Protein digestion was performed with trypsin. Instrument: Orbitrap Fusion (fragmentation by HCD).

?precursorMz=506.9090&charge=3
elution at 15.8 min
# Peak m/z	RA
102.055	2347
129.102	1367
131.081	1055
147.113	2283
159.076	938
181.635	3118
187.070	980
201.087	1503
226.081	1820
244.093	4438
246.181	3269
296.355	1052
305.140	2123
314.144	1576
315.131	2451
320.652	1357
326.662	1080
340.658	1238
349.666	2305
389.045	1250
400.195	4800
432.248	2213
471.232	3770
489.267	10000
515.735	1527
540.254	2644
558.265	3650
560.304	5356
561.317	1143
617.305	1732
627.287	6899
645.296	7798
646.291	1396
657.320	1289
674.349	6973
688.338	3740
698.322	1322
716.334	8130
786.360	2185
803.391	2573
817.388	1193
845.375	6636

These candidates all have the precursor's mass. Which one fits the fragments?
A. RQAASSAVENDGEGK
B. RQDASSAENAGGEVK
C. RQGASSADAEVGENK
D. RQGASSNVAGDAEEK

B = RQDASSAENAGGEVK. The matched b and y ions number 1 for A, 14 for B, 2 for C and 1 for D.

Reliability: 99%
Assigned peaks: {"immonium E": 102.06, "y1-H2O": 129.10, "internal AS-CO": 131.08, "y1": 147.11, "internal AS": 159.08, "internal DA": 187.07, "internal AE": 201.09, "internal QD": 244.09, "y2": 246.18, "b6-H2O++": 314.14, "internal QDA": 315.13, "b7-H2O++": 349.67, "b3": 400.20, "y4": 432.25, "b4": 471.23, "y5": 489.27, "b10++": 515.74, "b5-H2O": 540.25, "b5": 558.27, "y6": 560.30, "a6": 617.31, "b6-H2O": 627.29, "b6": 645.30, "y7-NH3": 657.32, "y7": 674.35, "a7": 688.34, "b7-H2O": 698.32, "b7": 716.33, "y8-NH3": 786.36, "y8": 803.39, "b8": 845.38}